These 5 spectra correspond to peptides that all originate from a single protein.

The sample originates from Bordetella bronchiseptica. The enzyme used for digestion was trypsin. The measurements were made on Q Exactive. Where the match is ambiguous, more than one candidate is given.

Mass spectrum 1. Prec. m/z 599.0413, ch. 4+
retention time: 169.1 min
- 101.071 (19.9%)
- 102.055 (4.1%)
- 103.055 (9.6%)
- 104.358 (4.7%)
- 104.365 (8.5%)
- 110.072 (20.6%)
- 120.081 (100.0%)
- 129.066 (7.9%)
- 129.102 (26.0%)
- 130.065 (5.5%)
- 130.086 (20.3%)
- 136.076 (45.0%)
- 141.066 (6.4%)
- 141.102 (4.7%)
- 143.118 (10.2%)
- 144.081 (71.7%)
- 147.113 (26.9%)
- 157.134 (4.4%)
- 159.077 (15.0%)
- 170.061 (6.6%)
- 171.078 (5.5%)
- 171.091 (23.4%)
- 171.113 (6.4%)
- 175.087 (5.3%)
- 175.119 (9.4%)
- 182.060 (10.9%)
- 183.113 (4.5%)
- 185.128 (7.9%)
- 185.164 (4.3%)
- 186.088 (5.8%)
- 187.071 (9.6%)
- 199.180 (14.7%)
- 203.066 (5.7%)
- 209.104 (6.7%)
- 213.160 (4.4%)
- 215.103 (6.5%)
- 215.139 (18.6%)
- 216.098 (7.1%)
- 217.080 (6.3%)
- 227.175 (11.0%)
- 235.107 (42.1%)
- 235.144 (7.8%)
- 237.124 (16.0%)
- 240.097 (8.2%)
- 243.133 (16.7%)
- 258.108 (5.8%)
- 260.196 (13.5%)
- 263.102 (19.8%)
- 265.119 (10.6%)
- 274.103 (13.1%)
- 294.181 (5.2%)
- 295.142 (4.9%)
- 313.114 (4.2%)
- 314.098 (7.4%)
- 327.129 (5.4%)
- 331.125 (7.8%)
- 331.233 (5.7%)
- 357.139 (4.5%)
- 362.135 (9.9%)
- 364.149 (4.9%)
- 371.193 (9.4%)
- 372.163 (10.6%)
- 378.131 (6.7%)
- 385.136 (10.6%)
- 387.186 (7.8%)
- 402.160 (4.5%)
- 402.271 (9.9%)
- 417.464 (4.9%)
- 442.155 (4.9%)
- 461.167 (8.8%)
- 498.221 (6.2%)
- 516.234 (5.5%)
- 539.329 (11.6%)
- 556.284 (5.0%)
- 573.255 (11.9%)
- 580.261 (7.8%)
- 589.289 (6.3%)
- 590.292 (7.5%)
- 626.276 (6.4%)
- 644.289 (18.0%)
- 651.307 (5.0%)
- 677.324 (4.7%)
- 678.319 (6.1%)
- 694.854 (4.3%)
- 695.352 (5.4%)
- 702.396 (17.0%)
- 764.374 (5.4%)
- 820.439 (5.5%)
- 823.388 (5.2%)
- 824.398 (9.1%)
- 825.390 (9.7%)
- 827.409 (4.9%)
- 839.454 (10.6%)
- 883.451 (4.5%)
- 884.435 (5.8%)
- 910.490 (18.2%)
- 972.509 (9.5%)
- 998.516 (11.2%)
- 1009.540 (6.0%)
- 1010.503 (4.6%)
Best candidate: LEQSDAVDFDTYVAHYHAALK (confidence 99%)
Labelled peaks: 101.07 -> Imm-Q, 102.06 -> Imm-E, 110.07 -> Imm-H, 120.08 -> Imm-F, 129.10 -> y1-H2O, 130.09 -> y1-NH3, 136.08 -> Imm-Y, 147.11 -> y1, 215.14 -> a2, 243.13 -> b2, 260.20 -> y2, 274.10 -> int SDA, 313.11 -> int QSD-H2O, 331.13 -> int QSD, 331.23 -> y3, 364.15 -> int FDT, 371.19 -> b3, 378.13 -> int DFD, 402.16 -> int QSDA, 402.27 -> y4, 539.33 -> y5, 573.26 -> b5, 626.28 -> b6-H2O, 644.29 -> b6, 694.85 -> y12++, 695.35 -> y12++ 13C, 702.40 -> y6, 839.45 -> y7, 910.49 -> y8

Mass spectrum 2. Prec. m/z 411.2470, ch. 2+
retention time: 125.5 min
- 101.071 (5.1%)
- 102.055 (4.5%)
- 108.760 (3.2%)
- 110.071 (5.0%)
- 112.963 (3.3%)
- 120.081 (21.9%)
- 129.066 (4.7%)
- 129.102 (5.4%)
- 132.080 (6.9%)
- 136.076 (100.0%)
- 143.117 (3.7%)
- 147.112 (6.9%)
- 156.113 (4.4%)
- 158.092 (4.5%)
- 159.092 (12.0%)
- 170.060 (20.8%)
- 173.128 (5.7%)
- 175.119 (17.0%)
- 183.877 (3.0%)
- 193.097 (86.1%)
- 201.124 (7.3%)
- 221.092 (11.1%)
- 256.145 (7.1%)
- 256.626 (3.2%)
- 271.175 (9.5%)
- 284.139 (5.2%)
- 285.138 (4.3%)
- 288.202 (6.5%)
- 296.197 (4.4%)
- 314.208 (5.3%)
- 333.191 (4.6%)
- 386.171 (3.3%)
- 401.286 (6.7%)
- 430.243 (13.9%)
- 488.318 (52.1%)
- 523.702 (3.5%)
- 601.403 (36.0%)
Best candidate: GYISLIR (confidence 99%)
Labelled peaks: 136.08 -> Imm-Y, 158.09 -> y1-NH3, 173.13 -> int IS-CO, 175.12 -> y1, 193.10 -> a2, 201.12 -> int IS, 221.09 -> b2, 271.18 -> y2-NH3, 288.20 -> y2, 296.20 -> int ISL-H2O, 314.21 -> int ISL, 401.29 -> y3, 488.32 -> y4, 601.40 -> y5

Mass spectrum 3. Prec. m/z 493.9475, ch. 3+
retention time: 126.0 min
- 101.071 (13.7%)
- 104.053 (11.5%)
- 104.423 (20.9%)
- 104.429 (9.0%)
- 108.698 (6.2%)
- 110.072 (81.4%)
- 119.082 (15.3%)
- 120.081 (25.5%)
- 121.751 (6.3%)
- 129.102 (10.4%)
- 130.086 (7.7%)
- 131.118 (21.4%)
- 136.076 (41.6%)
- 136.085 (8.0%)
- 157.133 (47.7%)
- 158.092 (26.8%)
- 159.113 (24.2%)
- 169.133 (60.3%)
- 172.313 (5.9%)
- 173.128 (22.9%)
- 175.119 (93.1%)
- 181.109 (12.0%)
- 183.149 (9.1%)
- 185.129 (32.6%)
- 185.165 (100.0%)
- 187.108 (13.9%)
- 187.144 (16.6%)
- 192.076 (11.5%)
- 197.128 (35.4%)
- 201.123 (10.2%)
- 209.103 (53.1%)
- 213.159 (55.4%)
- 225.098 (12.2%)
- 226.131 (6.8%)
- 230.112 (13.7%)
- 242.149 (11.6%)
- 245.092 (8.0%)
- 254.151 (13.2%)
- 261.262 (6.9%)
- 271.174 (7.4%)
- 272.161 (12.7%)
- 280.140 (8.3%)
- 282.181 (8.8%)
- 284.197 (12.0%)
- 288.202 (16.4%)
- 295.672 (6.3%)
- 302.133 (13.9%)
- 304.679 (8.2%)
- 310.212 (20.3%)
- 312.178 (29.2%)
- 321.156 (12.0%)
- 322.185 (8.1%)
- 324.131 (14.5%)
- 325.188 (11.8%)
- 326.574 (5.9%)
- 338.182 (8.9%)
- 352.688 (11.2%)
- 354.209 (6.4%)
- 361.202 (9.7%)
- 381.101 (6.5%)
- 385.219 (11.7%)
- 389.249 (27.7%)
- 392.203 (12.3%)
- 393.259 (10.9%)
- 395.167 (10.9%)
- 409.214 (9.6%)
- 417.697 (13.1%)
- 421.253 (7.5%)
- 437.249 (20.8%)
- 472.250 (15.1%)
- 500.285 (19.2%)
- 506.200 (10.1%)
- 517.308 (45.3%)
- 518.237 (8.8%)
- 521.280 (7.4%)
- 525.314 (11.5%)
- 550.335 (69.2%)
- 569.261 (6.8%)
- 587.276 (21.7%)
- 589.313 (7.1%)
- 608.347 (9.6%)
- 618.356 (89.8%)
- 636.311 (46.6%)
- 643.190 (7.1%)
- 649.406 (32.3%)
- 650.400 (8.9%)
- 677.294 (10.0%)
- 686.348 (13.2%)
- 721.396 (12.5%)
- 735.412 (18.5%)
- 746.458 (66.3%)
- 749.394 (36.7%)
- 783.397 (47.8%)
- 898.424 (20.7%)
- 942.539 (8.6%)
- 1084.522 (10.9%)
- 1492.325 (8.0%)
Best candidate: LQAHADLLTQTLR (confidence 99%)
Labelled peaks: 101.07 -> Imm-Q, 110.07 -> Imm-H, 158.09 -> y1-NH3, 175.12 -> y1, 242.15 -> b2, 271.17 -> y2-NH3, 280.14 -> int AHA, 288.20 -> y2, 324.13 -> int HAD, 389.25 -> y3, 395.17 -> int AHAD, 500.29 -> y4-NH3, 517.31 -> y4, 521.28 -> b5, 618.36 -> y5, 636.31 -> b6, 721.40 -> a7, 749.39 -> b7
Apparently also in the isolation window: VLALSVDPVDSHTK (3+, m/z 494.27): 213.16 -> b2, 284.20 -> b3, 385.22 -> y3, 472.25 -> y4, 587.28 -> y5, 686.35 -> y6, 783.40 -> y7, 898.42 -> y8, 1084.52 -> y10

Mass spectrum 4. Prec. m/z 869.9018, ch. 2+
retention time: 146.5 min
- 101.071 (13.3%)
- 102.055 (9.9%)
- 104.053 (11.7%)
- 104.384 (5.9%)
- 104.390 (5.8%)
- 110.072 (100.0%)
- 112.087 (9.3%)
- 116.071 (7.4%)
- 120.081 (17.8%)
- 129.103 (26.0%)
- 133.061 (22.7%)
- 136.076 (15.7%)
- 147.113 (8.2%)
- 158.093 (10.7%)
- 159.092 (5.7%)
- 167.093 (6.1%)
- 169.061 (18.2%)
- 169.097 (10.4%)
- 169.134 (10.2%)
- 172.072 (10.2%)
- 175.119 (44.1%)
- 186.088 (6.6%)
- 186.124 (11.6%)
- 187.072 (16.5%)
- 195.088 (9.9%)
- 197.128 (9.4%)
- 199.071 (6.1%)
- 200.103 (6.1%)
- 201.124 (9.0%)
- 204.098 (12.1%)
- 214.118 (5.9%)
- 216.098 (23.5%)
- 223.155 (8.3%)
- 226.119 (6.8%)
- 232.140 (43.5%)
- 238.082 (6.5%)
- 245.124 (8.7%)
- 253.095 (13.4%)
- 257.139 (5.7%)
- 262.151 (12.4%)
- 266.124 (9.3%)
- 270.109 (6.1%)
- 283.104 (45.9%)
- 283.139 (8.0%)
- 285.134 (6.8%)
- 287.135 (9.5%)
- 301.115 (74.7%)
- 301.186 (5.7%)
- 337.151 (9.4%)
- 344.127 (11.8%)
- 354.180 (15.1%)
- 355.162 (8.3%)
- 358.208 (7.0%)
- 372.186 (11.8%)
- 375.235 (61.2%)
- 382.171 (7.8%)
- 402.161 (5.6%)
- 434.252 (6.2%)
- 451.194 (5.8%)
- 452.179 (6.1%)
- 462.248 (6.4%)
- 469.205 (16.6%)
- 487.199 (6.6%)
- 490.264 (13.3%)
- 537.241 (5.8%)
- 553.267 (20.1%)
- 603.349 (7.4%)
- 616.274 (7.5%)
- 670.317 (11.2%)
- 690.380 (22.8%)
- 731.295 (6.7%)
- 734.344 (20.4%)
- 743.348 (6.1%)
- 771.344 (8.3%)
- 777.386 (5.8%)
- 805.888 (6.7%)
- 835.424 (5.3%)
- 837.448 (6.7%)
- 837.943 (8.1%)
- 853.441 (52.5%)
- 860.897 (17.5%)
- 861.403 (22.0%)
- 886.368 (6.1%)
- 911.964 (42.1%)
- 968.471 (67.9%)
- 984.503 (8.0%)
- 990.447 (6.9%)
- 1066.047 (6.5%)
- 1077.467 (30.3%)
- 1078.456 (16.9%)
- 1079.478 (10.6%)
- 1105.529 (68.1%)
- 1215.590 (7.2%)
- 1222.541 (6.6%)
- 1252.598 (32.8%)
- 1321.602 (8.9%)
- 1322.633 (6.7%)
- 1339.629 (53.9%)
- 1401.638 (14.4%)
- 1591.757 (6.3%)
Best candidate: EGNVSFHDYSLDLSR (confidence 99%)
Labelled peaks: 102.06 -> a1, 110.07 -> Imm-H, 112.09 -> Imm-R-NH3, 120.08 -> Imm-F, 136.08 -> Imm-Y, 158.09 -> y1-NH3, 169.06 -> b2-H2O, 172.07 -> int GN, 175.12 -> y1, 186.12 -> int NV-CO, 187.07 -> b2, 201.12 -> int SL, 214.12 -> int NV, 245.12 -> y2-NH3, 253.10 -> int HD, 257.14 -> int FH-CO, 262.15 -> y2, 283.10 -> b3-H2O, 285.13 -> int FH, 301.12 -> b3, 358.21 -> y3-NH3, 375.24 -> y3, 382.17 -> b4-H2O, 469.21 -> b5-H2O, 490.26 -> y4, 553.27 -> y9++, 603.35 -> y5, 616.27 -> b6-H2O, 670.32 -> y11++, 690.38 -> y6, 743.35 -> a7, 771.34 -> b7, 835.42 -> y7-H2O, 853.44 -> y7, 860.90 -> precursor-H2O++, 861.40 -> precursor-H2O++ 13C, 886.37 -> b8, 968.47 -> y8, 1105.53 -> y9, 1252.60 -> y10, 1339.63 -> y11, 1591.76 -> y14-H2O

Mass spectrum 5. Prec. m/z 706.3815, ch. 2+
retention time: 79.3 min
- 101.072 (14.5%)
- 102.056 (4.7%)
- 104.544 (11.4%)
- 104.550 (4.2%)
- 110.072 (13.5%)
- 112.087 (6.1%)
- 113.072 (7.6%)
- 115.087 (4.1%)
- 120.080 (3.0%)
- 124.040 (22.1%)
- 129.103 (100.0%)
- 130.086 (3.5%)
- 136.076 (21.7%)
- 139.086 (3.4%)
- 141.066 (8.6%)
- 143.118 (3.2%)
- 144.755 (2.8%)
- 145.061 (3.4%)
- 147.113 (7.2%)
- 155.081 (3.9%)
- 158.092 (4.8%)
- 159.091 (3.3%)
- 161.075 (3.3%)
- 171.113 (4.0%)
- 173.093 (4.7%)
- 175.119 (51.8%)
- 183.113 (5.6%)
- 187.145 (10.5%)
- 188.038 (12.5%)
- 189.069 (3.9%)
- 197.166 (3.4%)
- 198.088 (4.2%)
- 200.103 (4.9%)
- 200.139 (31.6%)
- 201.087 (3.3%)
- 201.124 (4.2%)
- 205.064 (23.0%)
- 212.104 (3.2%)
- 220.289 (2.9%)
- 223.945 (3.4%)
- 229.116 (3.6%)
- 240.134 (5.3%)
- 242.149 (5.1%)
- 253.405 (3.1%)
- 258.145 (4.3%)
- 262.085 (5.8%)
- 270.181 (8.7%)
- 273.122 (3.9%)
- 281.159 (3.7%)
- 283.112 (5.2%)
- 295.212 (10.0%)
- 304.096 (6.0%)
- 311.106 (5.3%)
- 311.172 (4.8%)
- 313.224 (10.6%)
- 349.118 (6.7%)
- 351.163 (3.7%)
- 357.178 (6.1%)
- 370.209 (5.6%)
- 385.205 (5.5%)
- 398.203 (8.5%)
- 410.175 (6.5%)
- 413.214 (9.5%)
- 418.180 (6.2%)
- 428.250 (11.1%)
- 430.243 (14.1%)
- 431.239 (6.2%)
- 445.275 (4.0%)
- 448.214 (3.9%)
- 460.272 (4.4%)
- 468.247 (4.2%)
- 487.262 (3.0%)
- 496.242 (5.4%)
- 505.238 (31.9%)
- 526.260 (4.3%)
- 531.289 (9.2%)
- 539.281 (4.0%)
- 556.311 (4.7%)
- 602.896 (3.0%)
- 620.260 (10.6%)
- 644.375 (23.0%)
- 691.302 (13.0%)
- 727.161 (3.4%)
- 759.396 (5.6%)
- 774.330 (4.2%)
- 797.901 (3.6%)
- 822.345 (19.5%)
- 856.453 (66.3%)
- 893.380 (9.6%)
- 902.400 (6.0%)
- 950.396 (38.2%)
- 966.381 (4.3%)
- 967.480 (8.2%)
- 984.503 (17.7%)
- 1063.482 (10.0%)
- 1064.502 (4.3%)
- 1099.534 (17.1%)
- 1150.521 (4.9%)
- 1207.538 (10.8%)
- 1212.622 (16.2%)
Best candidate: AKLDQPDLTPSAR (confidence 99%)
Labelled peaks: 101.07 -> Imm-Q, 112.09 -> Imm-R-NH3, 158.09 -> y1-NH3, 175.12 -> y1, 183.11 -> b2-NH3, 200.14 -> b2, 295.21 -> b3-H2O, 313.22 -> b3, 357.18 -> int LDQ, 413.21 -> y4-NH3, 428.25 -> b4, 430.24 -> y4, 531.29 -> y5, 539.28 -> b5-NH3, 556.31 -> b5, 644.38 -> y6, 759.40 -> y7, 856.45 -> y8, 967.48 -> y9-NH3, 984.50 -> y9, 1099.53 -> y10, 1212.62 -> y11
Apparently also in the isolation window: GM(+15.99)GSLGAMADGSADR (2+, m/z 706.30): 205.06 -> b2, 262.09 -> b3, 349.12 -> b4, 448.21 -> y4, 505.24 -> y5, 620.26 -> y6, 691.30 -> y7, 822.35 -> y8, 893.38 -> y9, 950.40 -> y10, 1063.48 -> y11, 1150.52 -> y12, 1207.54 -> y13

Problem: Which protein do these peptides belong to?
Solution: Glutamate--cysteine ligase (gshA, Q7WES2).

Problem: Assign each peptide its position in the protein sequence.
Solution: LQAHADLLTQTLR (12-24), GYISLIR (177-183), AKLDQPDLTPSAR (433-445), EGNVSFHDYSLDLSR (452-466), LEQSDAVDFDTYVAHYHAALK (499-519).

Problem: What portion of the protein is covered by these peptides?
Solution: 69 of 527 residues; coverage 13%.